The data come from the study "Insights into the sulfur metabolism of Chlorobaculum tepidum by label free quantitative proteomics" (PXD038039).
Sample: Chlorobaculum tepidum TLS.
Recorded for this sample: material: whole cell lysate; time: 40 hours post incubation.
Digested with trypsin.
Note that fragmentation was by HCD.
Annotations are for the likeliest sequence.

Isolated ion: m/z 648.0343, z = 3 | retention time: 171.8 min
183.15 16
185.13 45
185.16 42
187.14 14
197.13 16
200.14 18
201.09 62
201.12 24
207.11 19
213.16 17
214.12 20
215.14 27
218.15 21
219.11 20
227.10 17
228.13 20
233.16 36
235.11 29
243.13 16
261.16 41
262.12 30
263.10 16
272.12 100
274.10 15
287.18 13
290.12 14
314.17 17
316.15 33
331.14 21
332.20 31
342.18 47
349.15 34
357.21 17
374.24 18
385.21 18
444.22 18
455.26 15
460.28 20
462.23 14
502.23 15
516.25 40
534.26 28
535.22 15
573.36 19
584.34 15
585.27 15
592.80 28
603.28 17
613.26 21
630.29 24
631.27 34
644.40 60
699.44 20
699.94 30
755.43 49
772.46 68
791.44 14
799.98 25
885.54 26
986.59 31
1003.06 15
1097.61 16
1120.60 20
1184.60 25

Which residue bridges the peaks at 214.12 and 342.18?
Gap: 128.06 | Match: glutamine (Q) | Residue mass: 128.06

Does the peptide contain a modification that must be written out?
Negative.

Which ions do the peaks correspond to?
200.14 [y2-18], 201.12 [y2-17], 214.12 [b2], 218.15 [y2], 314.17 [internal-AIE], 342.18 [b3], 455.26 [b4], 460.28 [y4], 573.36 [y5], 644.40 [y6], 755.43 [y7-17], 772.46 [y7], 885.54 [y8], 986.59 [y9]

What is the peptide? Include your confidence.
VNQIGTLTETLQAIELAK, probability 0.99

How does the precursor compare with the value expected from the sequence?
Against the calculated m/z of 648.0334, the error is +1.4 ppm.

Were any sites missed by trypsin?
There are none.

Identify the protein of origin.
Enolase 2 (eno2, Q8KG25), residues 350 to 367.